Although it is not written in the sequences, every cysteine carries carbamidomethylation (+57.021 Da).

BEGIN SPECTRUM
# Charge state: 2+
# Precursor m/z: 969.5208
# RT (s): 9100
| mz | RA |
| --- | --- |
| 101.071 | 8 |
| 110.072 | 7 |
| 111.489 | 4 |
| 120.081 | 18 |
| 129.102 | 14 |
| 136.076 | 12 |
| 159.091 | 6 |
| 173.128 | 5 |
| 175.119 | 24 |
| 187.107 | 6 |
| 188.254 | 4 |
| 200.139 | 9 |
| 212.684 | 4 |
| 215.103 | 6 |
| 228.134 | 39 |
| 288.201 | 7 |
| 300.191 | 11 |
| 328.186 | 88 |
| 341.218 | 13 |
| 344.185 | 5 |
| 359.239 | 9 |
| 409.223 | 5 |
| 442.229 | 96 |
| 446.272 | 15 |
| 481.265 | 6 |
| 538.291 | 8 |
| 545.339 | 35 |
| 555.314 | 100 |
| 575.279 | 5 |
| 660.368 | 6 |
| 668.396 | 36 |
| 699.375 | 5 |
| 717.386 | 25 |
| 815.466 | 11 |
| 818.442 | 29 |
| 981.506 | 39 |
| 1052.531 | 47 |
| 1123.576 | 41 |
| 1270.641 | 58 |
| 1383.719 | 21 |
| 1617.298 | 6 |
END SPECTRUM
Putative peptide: (+27.99)-SVINLLFAAYTGDVSALR (85%)
Chemical formula: C88H140N22O27 | Monoisotopic mass: 1937.0258 Da | Mass error: +0.6 ppm | Matched intensity: 91% | Backbone bonds with an ion: 16 of 17 | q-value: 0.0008 | Organism: Mus musculus | Measured neutral mass: 1937.027 Da | Order not fixed by the main ion series: S1-V2
Fragment annotation:
175.119	y1
288.201	y2
359.239	y3
446.272	y4
545.339	y5
660.368	y6
717.386	y7
818.442	y8
981.506	y9
1052.531	y10
1123.576	y11
1270.641	y12
1383.719	y13
215.103	b2
328.186	b3
442.229	b4
555.314	b5
668.396	b6
815.466	b7
699.375	y7-H2O
538.291	b5-NH3
187.107	a2
300.191	a3
200.139	internal IN-CO
228.134	internal IN
341.218	internal INL
120.081	F immonium
136.076	Y immonium

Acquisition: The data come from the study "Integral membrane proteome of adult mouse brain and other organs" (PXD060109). The sample analysed here came from Mus musculus. The sample: genotype: wild type; material: forebrain; extract: integral membrane fraction (carbonate-extracted); time: adult. The proteins were cleaved with trypsin.